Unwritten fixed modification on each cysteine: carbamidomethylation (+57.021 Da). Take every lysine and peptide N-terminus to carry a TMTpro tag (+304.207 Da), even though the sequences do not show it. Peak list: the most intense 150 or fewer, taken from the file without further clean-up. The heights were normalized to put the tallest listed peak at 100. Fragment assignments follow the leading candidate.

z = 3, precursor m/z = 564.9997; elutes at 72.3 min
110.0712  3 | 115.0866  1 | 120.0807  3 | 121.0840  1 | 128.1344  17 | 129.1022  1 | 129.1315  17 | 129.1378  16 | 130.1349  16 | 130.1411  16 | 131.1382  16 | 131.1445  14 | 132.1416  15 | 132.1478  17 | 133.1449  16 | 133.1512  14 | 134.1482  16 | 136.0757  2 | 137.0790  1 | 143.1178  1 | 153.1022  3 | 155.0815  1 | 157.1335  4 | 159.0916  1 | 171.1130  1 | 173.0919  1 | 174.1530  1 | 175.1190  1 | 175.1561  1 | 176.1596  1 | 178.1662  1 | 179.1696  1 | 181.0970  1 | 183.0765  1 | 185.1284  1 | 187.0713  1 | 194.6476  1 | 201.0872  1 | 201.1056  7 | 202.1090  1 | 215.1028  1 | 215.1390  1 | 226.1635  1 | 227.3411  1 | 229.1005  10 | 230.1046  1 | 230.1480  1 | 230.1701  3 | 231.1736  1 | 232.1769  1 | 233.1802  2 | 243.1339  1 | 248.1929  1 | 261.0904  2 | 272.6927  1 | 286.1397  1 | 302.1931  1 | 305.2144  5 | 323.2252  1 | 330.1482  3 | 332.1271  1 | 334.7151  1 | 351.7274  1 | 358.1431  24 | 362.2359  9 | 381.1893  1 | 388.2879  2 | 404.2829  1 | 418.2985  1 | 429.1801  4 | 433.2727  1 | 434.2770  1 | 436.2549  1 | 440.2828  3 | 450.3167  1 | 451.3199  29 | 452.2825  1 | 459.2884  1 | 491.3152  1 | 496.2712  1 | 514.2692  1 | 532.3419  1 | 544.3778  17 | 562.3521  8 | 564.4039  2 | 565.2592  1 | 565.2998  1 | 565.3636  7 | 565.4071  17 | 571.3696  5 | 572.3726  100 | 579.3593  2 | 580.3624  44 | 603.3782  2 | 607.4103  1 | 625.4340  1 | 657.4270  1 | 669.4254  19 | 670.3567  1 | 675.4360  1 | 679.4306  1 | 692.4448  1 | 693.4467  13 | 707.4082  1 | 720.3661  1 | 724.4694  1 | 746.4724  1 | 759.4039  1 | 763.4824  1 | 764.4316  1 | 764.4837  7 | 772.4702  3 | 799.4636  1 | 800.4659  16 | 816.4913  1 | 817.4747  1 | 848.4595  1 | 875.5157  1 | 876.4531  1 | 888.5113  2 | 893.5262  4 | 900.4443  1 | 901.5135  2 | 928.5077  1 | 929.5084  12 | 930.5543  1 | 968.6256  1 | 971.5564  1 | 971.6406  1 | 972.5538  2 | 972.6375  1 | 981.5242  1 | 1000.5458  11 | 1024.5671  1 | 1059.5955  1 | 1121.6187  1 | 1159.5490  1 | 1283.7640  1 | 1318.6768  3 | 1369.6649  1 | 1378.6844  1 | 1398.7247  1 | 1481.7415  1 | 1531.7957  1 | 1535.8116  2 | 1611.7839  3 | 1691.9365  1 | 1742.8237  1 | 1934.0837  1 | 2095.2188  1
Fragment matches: y(1) +K (451.3199); y(1)^2 (226.1635); y(2) +E (580.3624); y(3) +I (693.4467); y(4) +A (764.4837); y(5) +E (893.5262); y(6) +M (1024.5671); y(7) +P (1121.6187); b(1) +G (362.2359); b(2) +P (459.2884); b(3) +L (572.3726); b(4) +P (669.4254); b(5) +M (800.4659); b(6) +E (929.5084); b(7) +A (1000.5458); y(2)-H2O (562.3521); y(3)-H2O (675.4360); y(4)-H2O (746.4724); y(5)-H2O (875.5157); a(3) (544.3778); a(5) (772.4702); a(6) (901.5135); a(7) (972.5538); internal AI-CO (157.1335); internal EA-CO (173.0919); internal EA-H2O (183.0765); internal AI (185.1284); internal EA (201.0872); internal PM-CO (201.1056); internal IE-CO (215.1390); internal PM (229.1005); internal IE (243.1339); internal ME (261.0904); internal MEA (332.1271); internal PME (358.1431); internal PMEA (429.1801); tag ion (305.2144); reporter ion (128.1344); reporter ion (129.1315); reporter ion (129.1378); reporter ion (130.1349); reporter ion (130.1411); reporter ion (131.1382); reporter ion (131.1445); reporter ion (132.1416); reporter ion (132.1478); reporter ion (133.1449); reporter ion (133.1512); reporter ion (134.1482); internal PM-CO 13C (202.1090); internal PM 13C (230.1046)
Candidate peptides: {"GPLPMEAIEK": "firm, 99%"}
Modified residues: only the fixed ones
Monoisotopic mass: 1691.9777 Da
Precursor error: -0.3 ppm
Share of listed intensity explained: 83%
Bond coverage: 9 of 9
Source protein: Coiled-coil and C2 domain-containing protein 1A (Cc2d1a, Q66HA5)
Protein positions: 66-75
Protein's organism: Rattus norvegicus

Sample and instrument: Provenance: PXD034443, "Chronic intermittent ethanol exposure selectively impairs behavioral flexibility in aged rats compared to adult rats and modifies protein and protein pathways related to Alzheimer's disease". Source species: Rattus norvegicus. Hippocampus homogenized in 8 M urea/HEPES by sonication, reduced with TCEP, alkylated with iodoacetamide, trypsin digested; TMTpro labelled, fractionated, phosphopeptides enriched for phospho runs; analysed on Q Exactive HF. Experimental condition: material: hippocampus; time: aged (70 weeks old at start); tmt mix: ethanol gavage and water gavage rats; fraction: 4. Cleavage enzyme: trypsin. The mass spectrometer was Q Exactive HF.